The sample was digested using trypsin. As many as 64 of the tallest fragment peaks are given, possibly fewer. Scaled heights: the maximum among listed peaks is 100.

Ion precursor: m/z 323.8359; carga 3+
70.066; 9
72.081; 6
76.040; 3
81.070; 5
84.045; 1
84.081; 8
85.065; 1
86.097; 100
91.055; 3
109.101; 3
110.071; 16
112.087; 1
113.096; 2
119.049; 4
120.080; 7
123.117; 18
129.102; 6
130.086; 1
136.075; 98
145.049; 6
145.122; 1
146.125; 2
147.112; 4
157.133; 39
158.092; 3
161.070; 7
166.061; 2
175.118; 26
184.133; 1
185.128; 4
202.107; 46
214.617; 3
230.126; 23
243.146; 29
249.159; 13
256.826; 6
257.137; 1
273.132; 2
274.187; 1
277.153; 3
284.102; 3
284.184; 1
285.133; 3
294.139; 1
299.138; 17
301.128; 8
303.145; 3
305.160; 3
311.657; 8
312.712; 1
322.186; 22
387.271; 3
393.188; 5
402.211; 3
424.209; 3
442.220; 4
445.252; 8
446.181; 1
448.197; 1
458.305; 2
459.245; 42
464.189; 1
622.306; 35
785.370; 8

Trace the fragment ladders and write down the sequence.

The neutral mass of the precursor (m/z 323.8359, 3+) is 968.486 Da.

y ladder as read from the C-terminus, with water plus a proton (19.018) as the base:
y1 175.118: +156.100 = R
y2 322.186: +147.068 = F
y3 459.245: +137.059 = H
y4 622.306: +163.061 = Y
y5 785.370: +163.064 = Y
Step from the last y ion to MH+: 184.12 = a gap (could be A + L/I, in either order)

Together the steps give [184.12]YYHFR, with each open stretch written as its mass.

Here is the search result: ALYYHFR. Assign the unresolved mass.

184.12: AL, 184.121 by calculation
Peptide mass: 968.487 Da (calculated).

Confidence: 99%
Fragment assignments: 86.097 = imm(L/I); 136.075 = imm(Y); 459.245 = y_3+; 157.133 = a_2+; 622.306 = y_4+; 175.118 = y_1+; 230.126 = y_3++; 322.186 = y_2+; 110.071 = imm(H); 249.159 = int LY-CO; 311.657 = y_4++; 301.128 = int YH; 785.370 = y_5+; 120.080 = imm(F); 393.188 = y_5++; 442.220 = y_3-NH3+; 185.128 = b_2+; 305.160 = y_2-NH3+; 277.153 = int LY; 303.145 = y_4-NH3++; 285.133 = int HF; 158.092 = y_1-NH3+; 273.132 = int YH-CO; 464.189 = int YYH; 448.197 = int YHF; 257.137 = int HF-CO; 112.087 = imm(R-NH3)